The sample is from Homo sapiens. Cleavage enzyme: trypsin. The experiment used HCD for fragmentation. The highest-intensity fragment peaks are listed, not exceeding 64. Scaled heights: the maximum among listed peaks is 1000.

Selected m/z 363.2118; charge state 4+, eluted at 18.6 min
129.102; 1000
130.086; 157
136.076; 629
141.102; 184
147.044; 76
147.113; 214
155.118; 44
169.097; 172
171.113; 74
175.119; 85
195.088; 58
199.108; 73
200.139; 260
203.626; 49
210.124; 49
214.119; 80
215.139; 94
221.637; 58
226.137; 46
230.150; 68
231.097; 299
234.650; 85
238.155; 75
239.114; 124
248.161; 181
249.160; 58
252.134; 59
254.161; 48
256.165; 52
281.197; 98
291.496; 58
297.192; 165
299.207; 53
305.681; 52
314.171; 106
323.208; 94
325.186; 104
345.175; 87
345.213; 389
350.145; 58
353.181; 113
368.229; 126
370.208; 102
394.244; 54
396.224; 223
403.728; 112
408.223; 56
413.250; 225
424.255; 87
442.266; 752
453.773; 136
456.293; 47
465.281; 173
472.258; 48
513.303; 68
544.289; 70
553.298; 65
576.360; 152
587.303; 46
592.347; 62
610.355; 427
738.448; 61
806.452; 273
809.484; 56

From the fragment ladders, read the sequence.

The precursor has m/z 363.2118 and charge 4+, which gives a neutral mass of 1448.818 Da.

y ladder, read from the C-terminal end, beginning with water plus a proton (19.018):
y1 147.113: +128.095 = K
y2 248.161: +101.048 = T
y3 345.213: +97.052 = P
y4 442.266: +97.053 = P
y5 513.303: +71.037 = A
y6 610.355: +97.052 = P
y7 738.448: +128.093 = K
y8 809.484: +71.036 = A
End of the y ladder to MH+: 640.34 = a stretch of undetermined residues

Reading the b ions from the N-terminus, with a proton (1.007) as the start:
b2 200.139: +199.132 = a gap that fits A + K (order open)
b3 299.207: +99.068 = V
b4 413.250: +114.043 = N
b5 544.289: +131.039 = M

b 544.289 plus y 809.484 differs from the neutral mass plus two protons by 97.06 = P

These steps get as far as {199.132}VNMPAKPAPPTK, leaving the gaps open.

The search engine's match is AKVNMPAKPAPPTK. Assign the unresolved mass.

199.132: AK, 199.132 by calculation
Calculated mass 1448.817 Da; observed 1448.818 Da.

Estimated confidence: 0.99
Explained peaks:
m/z 129.102: y1-H2O
m/z 130.086: y1-NH3
m/z 141.102: b3-H2O 2+
m/z 147.113: y1
m/z 169.097: int. PA
m/z 171.113: int. PT-CO
m/z 199.108: int. PT
m/z 200.139: b2
m/z 214.119: int. VN
m/z 221.637: y4 2+
m/z 230.150: y2-H2O
m/z 248.161: y2
m/z 281.197: b3-H2O
m/z 297.192: int. PAK
m/z 299.207: b3
m/z 305.681: y6 2+
m/z 345.213: y3
m/z 368.229: int. AKPA
m/z 394.244: int. PAKP
m/z 396.224: b4-NH3
m/z 413.250: b4
m/z 424.255: y4-H2O
m/z 442.266: y4
m/z 453.773: y9 2+
m/z 465.281: int. PAKPA
m/z 513.303: y5
m/z 544.289: b5
m/z 592.347: y6-H2O
m/z 610.355: y6
m/z 738.448: y7
m/z 809.484: y8